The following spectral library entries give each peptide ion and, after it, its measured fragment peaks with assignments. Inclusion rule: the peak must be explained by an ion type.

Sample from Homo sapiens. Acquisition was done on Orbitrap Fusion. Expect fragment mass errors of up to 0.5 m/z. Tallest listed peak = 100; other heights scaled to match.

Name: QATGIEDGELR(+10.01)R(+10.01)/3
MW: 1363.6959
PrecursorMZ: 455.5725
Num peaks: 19
172.1 9 a2
182.1 13 b2-H2O
185.1 74 y1
200.1 6 b2
284.1 8 b3-NH3
325.7 100 y5²⁺
340.1 6 b4-H2O
383.2 17 y6²⁺
446.4 12 y3-H2O
447.7 41 y7²⁺
449.7 12 prec-H2O³⁺
504.3 18 y8²⁺
532.8 44 y9²⁺
574.5 7 y10-H2O²⁺
583.4 30 y10²⁺
632.4 12 y5-H2O
650.3 7 y5
697.3 32 b7-H2O
698.3 10 b7-H2O iso1
Match confidence: 0.99